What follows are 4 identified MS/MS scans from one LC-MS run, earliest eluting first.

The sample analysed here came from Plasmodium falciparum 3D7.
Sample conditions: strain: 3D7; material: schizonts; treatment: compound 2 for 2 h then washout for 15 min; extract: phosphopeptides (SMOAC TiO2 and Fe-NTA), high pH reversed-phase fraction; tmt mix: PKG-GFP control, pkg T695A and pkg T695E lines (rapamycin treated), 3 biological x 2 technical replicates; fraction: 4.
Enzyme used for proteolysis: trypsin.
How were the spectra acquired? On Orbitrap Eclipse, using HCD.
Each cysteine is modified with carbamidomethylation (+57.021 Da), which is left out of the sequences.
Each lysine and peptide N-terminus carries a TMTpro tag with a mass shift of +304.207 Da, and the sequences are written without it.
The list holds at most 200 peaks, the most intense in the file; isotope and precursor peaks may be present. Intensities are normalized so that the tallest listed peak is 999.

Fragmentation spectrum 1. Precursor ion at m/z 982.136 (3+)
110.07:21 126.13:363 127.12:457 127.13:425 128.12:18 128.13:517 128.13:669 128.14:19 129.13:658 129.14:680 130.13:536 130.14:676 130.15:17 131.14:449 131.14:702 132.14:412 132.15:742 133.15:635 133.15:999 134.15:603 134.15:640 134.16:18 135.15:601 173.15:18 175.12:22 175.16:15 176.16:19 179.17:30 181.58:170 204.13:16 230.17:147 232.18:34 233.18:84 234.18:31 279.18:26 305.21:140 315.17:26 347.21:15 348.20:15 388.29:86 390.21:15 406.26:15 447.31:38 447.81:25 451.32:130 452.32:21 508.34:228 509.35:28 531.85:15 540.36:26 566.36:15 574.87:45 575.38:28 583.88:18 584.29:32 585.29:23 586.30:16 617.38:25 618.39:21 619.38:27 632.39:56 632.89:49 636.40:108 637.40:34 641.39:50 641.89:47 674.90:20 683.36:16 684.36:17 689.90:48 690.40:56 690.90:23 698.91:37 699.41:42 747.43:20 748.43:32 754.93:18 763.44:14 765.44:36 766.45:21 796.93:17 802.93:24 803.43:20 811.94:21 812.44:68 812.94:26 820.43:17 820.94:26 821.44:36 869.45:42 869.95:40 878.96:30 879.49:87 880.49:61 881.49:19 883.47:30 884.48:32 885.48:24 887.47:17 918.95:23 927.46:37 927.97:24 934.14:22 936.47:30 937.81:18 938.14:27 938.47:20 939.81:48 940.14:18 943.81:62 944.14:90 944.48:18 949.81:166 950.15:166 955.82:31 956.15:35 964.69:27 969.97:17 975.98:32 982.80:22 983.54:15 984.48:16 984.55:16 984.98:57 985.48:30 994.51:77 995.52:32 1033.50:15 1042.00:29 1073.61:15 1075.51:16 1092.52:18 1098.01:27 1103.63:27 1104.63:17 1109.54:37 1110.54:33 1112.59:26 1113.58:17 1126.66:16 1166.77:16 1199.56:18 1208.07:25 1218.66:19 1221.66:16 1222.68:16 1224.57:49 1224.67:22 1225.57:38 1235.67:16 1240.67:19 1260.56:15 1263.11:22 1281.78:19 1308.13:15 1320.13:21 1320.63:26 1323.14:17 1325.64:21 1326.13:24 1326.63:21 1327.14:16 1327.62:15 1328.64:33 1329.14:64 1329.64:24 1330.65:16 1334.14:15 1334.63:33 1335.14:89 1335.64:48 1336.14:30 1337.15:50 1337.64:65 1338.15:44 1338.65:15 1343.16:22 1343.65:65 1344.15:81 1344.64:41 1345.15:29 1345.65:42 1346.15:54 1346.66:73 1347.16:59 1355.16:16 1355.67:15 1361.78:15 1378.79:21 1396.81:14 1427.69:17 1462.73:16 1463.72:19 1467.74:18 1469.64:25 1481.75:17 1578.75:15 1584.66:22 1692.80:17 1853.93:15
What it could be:
#1 KRVSS[Phospho]DDEDDDDNEQGK	98%
Molecular formula: C98[13C]21H194N27[15N]6O50P
From protein: Translocation protein SEC63, putative (PF3D7_1318800, Q8IEC8)
Position in protein: 601-617
Order taken from the database: K1-R2, V3-S4, S5-D9
Assigned peaks: y1 (451.32), y2 (508.34), y3 (636.40), y4 (765.44), y5 (879.49), y6 (994.51), y7 (1109.54), y8 (1224.57), b2^2 (447.31), b4^2 (540.36), y3-H2O (618.39), y3-NH3 (619.38), y4-H2O (747.43), y7-NH3 (1092.52), b4-NH3^2 (531.85), b5-H3PO4^2 (574.87), b6-H3PO4^2 (632.39), b7-H3PO4 (1378.79), b7-H3PO4^2 (689.90), b9-H3PO4^2 (811.94), b10-H3PO4^2 (869.45), b12-H3PO4^2 (984.48), a3 (964.69), intact tag (305.21), tag reporter (126.13), tag reporter (127.12), tag reporter (127.13), tag reporter (128.12), tag reporter (128.13), tag reporter (128.13), tag reporter (128.14), tag reporter (129.13), tag reporter (129.14), tag reporter (130.13), tag reporter (130.14), tag reporter (130.15), tag reporter (131.14), tag reporter (131.14), tag reporter (132.14), tag reporter (132.15), tag reporter (133.15), tag reporter (133.15), tag reporter (134.15), tag reporter (134.15), tag reporter (134.16), tag reporter (135.15), b2^2 isotope (447.81), y1 isotope (452.32), y2 isotope (509.35), b5-H3PO4^2 isotope (575.38), b6-H3PO4^2 isotope (632.89), y3 isotope (637.40), b7-H3PO4^2 isotope (690.40), b7-H3PO4^2 2nd isotope (690.90), y4 isotope (766.45), b10-H3PO4^2 isotope (869.95), y5 isotope (880.49), y5 2nd isotope (881.49), y6 isotope (995.52), y7 isotope (1110.54), y8 isotope (1225.57)

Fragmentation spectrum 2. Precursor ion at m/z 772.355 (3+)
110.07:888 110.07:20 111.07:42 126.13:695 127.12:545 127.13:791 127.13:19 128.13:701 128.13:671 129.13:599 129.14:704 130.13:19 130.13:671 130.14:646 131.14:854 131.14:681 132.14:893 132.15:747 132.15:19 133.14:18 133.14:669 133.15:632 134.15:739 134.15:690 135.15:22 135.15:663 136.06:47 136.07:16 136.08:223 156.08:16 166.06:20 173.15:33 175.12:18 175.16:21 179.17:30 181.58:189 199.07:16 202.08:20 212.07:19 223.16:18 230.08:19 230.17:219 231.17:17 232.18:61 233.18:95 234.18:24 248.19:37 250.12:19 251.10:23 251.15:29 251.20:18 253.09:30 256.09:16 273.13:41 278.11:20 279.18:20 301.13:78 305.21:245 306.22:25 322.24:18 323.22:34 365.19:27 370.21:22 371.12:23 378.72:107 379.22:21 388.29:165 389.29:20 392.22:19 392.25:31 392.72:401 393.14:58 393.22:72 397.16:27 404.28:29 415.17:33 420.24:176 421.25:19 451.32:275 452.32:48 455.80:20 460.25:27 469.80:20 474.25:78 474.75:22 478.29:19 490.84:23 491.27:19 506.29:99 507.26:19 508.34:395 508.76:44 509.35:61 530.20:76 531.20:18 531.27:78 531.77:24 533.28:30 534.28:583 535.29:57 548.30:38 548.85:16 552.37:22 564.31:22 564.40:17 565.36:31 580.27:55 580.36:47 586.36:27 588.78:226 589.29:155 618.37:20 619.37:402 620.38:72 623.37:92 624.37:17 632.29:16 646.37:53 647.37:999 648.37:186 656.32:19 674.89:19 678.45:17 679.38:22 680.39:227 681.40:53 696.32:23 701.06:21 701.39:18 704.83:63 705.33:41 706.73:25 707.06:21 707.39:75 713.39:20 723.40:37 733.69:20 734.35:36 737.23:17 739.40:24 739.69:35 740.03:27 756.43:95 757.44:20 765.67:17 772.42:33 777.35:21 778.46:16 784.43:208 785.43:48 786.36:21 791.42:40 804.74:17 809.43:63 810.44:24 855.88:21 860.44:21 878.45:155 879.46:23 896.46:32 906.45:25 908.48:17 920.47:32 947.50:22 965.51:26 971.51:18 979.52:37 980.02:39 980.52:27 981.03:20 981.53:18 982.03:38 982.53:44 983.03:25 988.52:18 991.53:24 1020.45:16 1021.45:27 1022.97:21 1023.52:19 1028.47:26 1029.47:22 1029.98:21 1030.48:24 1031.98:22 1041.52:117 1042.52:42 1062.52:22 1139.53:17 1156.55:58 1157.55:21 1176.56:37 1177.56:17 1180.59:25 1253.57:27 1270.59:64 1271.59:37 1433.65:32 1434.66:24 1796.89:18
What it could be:
#1 DNIHYNDYS[Phospho]EGDGK	99%
Molecular formula: C84[13C]14H146N21[15N]4O37P
From protein: C2 domain-containing protein (PF3D7_0208100.1, O96168)
Position in protein: 1232-1245
Order taken from the database: Y8-S9
Assigned peaks: y1 (451.32), y2 (508.34), y3 (623.37), y4 (680.39), y5 (809.43), b1 (420.24), b2 (534.28), b3 (647.37), b4 (784.43), b4^2 (392.72), b5 (947.50), b5^2 (474.25), b6^2 (531.27), b7 (1176.56), b7^2 (588.78), y5-H2O (791.42), y6-H3PO4 (878.45), y7-H3PO4 (1041.52), y8-H3PO4 (1156.55), y9-H3PO4 (1270.59), y10-H3PO4 (1433.65), b7-NH3^2 (580.27), b9-H3PO4^2 (704.83), a1 (392.25), a2 (506.29), a3 (619.37), a4 (756.43), precursor-H3PO4^3 (739.69), int(ND-CO) (202.08), int(IH-CO) (223.16), int(ND) (230.08), int(YN-CO) (250.12), int(IH) (251.15), int(HY-CO) (273.13), int(YN) (278.11), int(HY) (301.13), int(NIH) (365.19), int(YND) (393.14), int(HYN) (415.17), int(HYND) (530.20), immonium H (110.07), immonium Y (136.08), intact tag (305.21), tag reporter (126.13), tag reporter (127.12), tag reporter (127.13), tag reporter (127.13), tag reporter (128.13), tag reporter (128.13), tag reporter (129.13), tag reporter (129.14), tag reporter (130.13), tag reporter (130.13), tag reporter (130.14), tag reporter (131.14), tag reporter (131.14), tag reporter (132.14), tag reporter (132.15), tag reporter (132.15), tag reporter (133.14), tag reporter (133.14), tag reporter (133.15), tag reporter (134.15), tag reporter (134.15), tag reporter (135.15), tag reporter (135.15), immonium H isotope (111.07), intact tag isotope (306.22), b4^2 isotope (393.22), b1 isotope (421.25), y1 isotope (452.32), b5^2 isotope (474.75), y2 isotope (509.35), int(HYND) isotope (531.20), b6^2 isotope (531.77), b2 isotope (535.29), b7^2 isotope (589.29), a3 isotope (620.38), y3 isotope (624.37), b3 isotope (648.37), b9-H3PO4^2 isotope (705.33), precursor-H3PO4^3 isotope (740.03), a4 isotope (757.44), b4 isotope (785.43), y5 isotope (810.44), y6-H3PO4 isotope (879.46), y7-H3PO4 isotope (1042.52), y8-H3PO4 isotope (1157.55), b7 isotope (1177.56), y9-H3PO4 isotope (1271.59), y10-H3PO4 isotope (1434.66)

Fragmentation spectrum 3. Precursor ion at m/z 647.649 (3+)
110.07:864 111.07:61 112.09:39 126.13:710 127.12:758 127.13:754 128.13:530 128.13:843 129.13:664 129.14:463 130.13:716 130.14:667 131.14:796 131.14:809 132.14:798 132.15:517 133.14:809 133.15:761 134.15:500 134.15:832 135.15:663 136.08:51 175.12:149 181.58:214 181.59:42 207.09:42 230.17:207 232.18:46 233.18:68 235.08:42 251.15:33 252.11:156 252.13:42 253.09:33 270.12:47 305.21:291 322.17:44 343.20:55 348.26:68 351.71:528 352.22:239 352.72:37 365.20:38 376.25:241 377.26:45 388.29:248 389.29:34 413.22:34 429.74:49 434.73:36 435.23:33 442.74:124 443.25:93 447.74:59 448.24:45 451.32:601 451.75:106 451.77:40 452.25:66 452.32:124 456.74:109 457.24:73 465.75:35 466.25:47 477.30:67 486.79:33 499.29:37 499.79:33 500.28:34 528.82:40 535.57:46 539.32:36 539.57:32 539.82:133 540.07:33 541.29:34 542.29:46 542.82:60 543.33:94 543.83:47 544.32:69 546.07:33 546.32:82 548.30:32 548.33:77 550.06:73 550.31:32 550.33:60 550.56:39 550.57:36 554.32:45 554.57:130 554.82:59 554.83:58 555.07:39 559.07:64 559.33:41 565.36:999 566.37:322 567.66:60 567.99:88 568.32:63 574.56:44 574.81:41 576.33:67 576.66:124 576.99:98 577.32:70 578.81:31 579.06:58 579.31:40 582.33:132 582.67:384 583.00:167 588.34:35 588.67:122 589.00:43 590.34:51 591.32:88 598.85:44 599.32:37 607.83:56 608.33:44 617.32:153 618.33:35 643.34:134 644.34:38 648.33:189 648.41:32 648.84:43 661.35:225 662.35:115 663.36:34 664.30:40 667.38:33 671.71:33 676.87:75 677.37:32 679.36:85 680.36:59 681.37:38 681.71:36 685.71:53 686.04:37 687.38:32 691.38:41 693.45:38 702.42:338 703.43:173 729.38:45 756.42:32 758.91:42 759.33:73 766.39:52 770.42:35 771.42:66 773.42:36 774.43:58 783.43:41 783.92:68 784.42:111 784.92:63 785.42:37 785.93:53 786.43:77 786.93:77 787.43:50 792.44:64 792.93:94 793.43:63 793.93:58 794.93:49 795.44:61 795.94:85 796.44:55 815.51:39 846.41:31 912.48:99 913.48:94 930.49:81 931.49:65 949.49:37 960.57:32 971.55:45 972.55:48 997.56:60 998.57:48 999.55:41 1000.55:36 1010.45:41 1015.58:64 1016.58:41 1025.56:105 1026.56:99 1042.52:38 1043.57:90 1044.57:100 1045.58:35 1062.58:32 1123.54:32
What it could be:
#1 ATS[Phospho]DLS[Phospho]SIHNK	85%
#2 ATS[Phospho]DLSS[Phospho]IHNK	10%
Molecular formula: C64[13C]14H133N17[15N]4O31P2
From protein: J domain-containing protein (PF3D7_1142100, Q8IHU4)
Position in protein: 536-546
Order taken from the database: S3-D4, L5-S6
Assigned peaks under the best match: y1 (451.32), y2 (565.36), y3 (702.42), y3^2 (351.71), y4 (815.51), y5^2 (451.77), b1 (376.25), b2 (477.30), b4 (759.33), y2-NH3 (548.33), y3-NH3^2 (343.20), y7-H3PO4^2 (542.82), b3-H3PO4 (546.32), b4-H3PO4 (661.35), b5-H3PO4 (774.43), a1 (348.26), int(IHN) (365.20), immonium H (110.07), intact tag (305.21), tag reporter (126.13), tag reporter (127.12), tag reporter (127.13), tag reporter (128.13), tag reporter (128.13), tag reporter (129.13), tag reporter (129.14), tag reporter (130.13), tag reporter (130.14), tag reporter (131.14), tag reporter (131.14), tag reporter (132.14), tag reporter (132.15), tag reporter (133.14), tag reporter (133.15), tag reporter (134.15), tag reporter (134.15), tag reporter (135.15), immonium H isotope (111.07), y3^2 isotope (352.22), y3^2 2nd isotope (352.72), b1 isotope (377.26), y2 isotope (566.37), b4-H3PO4 isotope (662.35), b4-H3PO4 2nd isotope (663.36), y3 isotope (703.43)

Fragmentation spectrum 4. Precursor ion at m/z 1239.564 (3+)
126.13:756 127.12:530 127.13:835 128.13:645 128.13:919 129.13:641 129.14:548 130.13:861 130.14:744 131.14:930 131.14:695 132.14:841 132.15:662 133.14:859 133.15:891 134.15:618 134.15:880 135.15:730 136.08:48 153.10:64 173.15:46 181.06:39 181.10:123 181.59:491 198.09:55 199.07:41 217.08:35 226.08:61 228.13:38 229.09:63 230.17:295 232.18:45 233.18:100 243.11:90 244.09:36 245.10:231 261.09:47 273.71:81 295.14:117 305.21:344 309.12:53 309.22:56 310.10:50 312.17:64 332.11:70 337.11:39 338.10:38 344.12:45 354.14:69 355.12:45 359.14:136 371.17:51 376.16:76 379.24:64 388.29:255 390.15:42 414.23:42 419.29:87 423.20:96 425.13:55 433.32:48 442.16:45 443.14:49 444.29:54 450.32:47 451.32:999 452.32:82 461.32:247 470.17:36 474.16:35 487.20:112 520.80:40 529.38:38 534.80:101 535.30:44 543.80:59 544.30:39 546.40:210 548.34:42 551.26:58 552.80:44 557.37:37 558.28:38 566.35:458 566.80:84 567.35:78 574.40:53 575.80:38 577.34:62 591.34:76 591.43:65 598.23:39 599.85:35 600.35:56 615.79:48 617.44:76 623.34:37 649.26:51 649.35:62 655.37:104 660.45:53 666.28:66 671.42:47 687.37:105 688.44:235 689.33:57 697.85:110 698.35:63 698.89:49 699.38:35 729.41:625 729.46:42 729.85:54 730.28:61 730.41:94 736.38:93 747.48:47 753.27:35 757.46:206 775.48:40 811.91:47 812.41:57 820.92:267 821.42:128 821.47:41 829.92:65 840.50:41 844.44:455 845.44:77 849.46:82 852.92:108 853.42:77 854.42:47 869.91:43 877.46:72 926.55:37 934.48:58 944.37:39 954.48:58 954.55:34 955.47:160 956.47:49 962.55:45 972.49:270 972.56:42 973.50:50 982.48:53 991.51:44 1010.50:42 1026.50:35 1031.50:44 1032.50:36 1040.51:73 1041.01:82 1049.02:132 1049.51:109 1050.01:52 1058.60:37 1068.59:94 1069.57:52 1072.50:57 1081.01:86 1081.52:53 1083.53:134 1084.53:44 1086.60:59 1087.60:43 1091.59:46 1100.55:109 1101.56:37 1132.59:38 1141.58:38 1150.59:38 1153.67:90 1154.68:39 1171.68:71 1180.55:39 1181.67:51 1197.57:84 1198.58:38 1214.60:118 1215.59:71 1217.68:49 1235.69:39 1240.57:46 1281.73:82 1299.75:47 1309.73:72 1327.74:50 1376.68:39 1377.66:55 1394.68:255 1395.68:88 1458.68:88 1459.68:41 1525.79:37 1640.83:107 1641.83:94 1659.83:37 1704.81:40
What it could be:
#1 RINS[Phospho]M[Oxidation]NNLQSEDLNNDPM[Oxidation]NQQDYDK	99%
Molecular formula: C136[13C]14H241N40[15N]4O59PS2
From protein: J domain-containing protein (PF3D7_1142100, Q8IHU4)
Position in protein: 569-593
Order taken from the database: S4-N7, L8-D16, P17-M18
Assigned peaks: y1 (451.32), y2 (566.35), y3 (729.41), y4 (844.44), y5 (972.49), y6 (1100.55), y7 (1214.60), y9 (1458.68), y9^2 (729.85), b1 (461.32), b2 (574.40), b3 (688.44), b7^2 (615.79), y2-H2O (548.34), y5-H2O (954.48), y5-NH3 (955.47), y6-NH3 (1083.53), y7-NH3 (1197.57), y9-CH4SO (1394.68), y9-CH4SO^2 (697.85), b2-NH3 (557.37), b3-NH3 (671.42), b4-H3PO4 (757.46), b4-H3PO4^2 (379.24), b7-H3PO4 (1132.59), b7-H3PO4^2 (566.80), b8-H3PO4^2 (623.34), b9-H3PO4^2 (687.37), b12-H3PO4^2 (852.92), b16-H3PO4^2 (1081.01), a1 (433.32), a2 (546.40), a3 (660.45), int(SE-H2O) (199.07), int(SE) (217.08), int(IN) (228.13), int(NN) (229.09), int(NQ) (243.11), int(QD) (244.09), int(PM[Oxidation]) (245.10), int(SED) (332.11), int(NND) (344.12), int(PM[Oxidation]N) (359.14), int(NQQ) (371.17), int(M[Oxidation]NQ) (390.15), int(NDPM[Oxidation]) (474.16), int(PM[Oxidation]NQ) (487.20), int(PM[Oxidation]NQQD) (730.28), immonium Y (136.08), intact tag (305.21), tag reporter (126.13), tag reporter (127.12), tag reporter (127.13), tag reporter (128.13), tag reporter (128.13), tag reporter (129.13), tag reporter (129.14), tag reporter (130.13), tag reporter (130.14), tag reporter (131.14), tag reporter (131.14), tag reporter (132.14), tag reporter (132.15), tag reporter (133.14), tag reporter (133.15), tag reporter (134.15), tag reporter (134.15), tag reporter (135.15), y1 isotope (452.32), y2 isotope (567.35), y9-CH4SO^2 isotope (698.35), y4 isotope (845.44), b12-H3PO4^2 isotope (853.42), y5-NH3 isotope (956.47), y5 isotope (973.50), b16-H3PO4^2 isotope (1081.52), y6-NH3 isotope (1084.53), y6 isotope (1101.56), y7-NH3 isotope (1198.58), y7 isotope (1215.59), y9-CH4SO isotope (1395.68), y9 isotope (1459.68)